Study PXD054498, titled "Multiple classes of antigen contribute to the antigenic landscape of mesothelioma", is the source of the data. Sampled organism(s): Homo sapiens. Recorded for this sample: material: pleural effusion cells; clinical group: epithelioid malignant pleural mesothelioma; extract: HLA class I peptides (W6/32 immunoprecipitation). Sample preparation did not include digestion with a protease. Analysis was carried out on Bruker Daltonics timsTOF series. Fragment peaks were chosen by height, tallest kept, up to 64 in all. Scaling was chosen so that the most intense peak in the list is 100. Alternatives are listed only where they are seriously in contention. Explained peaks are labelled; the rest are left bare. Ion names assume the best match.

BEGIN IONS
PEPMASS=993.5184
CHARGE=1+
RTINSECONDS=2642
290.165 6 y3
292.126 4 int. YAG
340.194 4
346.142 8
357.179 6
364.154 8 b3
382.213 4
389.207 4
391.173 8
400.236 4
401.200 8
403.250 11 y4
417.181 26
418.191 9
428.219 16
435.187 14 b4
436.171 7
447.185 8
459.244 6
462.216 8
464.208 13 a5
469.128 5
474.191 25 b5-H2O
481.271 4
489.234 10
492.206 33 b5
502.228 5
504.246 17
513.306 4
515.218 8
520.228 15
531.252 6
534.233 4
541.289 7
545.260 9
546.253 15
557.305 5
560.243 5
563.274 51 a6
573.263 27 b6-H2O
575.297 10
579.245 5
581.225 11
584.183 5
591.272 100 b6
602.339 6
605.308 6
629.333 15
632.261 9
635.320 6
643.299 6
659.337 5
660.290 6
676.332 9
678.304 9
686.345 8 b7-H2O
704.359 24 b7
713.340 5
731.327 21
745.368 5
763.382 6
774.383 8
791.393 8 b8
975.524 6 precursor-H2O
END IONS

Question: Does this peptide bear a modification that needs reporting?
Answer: Modifications to report: none.

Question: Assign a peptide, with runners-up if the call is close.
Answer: EAYAGVISAL - 99%

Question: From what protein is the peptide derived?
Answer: BRCA2-interacting transcriptional repressor EMSY (EMSY, Q7Z589), residues 26 to 35.

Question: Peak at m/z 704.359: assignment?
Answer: m/z 704.359 = b7; the first 7 residues (EAYAGVI), charge 1+.